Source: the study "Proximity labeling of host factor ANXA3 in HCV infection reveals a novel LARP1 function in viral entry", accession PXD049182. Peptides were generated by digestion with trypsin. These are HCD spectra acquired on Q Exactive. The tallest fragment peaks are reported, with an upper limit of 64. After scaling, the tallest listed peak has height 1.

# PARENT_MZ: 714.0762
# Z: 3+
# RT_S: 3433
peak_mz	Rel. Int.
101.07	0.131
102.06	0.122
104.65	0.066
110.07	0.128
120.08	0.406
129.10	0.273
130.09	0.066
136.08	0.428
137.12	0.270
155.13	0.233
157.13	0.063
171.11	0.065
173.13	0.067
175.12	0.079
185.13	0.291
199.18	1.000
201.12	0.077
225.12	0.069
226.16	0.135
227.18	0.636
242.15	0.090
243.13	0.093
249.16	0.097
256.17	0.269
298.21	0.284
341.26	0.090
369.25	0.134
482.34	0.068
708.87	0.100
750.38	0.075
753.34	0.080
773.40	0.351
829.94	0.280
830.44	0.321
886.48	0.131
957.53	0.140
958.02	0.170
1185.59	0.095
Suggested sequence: LLAALLEDEGGSGR(+10)PLLQAAK(+8)
Estimated confidence: fairly confident
Next best: nothing close
Precursor mass error: +2.3 ppm
Share of listed intensity explained: 69%
Backbone bonds with an ion: 8 of 20
Measured neutral mass: 2139.207 Da
Residues the ladder does not order: D8-A19
Fragment annotation: a2 at 199.18 | b2 at 227.18 | y15++ at 773.40 | int LA at 185.13 | b3 at 298.21 | y16++ at 829.94 | y1-H2O at 137.12 | int LAA at 256.17 | y1 at 155.13 | b19++ at 958.02 | y19++ at 957.53 | y2 at 226.16 | b4 at 369.25 | Imm-Q at 101.07 | y17++ at 886.48 | Imm-E at 102.06 | y14++ at 708.87 | int LE at 243.13 | int LQ at 242.15 | a4 at 341.26 | int LE-H2O at 225.12 | b5 at 482.34 | int LA-CO at 157.13